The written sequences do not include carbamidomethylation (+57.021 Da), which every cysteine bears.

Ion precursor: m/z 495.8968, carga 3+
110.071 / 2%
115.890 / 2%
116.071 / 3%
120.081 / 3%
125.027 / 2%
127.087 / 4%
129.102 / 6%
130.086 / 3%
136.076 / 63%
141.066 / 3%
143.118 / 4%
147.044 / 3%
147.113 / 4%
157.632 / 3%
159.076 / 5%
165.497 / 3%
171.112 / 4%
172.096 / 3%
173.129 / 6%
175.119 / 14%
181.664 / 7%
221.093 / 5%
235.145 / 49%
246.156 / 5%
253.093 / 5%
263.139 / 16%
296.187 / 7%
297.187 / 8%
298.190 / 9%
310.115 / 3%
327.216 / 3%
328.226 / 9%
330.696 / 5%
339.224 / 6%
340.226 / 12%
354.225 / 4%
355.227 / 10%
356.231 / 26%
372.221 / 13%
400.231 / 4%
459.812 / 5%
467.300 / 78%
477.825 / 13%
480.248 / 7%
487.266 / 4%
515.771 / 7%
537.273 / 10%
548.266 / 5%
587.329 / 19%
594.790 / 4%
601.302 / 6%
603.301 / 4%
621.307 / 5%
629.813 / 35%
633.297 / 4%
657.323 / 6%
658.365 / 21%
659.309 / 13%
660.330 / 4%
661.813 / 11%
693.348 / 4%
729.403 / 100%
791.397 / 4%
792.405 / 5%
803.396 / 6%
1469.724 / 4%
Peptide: YGGNAM[+15.9949]TDDTLRR
Chance of being right: 90%
Modified residues: oxidation on M6
Molecular formula: C59H96N20O23S
Monoisotopic mass: 1484.6678 Da
Cleavages seen: 4 of 12
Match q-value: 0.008
Matched peaks: imm(Y) 136.076, y1 175.119, b2 221.093, y5++ 330.696, y11-CH4SO++ 601.302, y12-CH4SO++ 629.813, y11++ 633.297, y12++ 661.813

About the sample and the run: Source organism: Mycobacterium tuberculosis H37Rv. Digested with trypsin. The instrument used was Orbitrap Eclipse.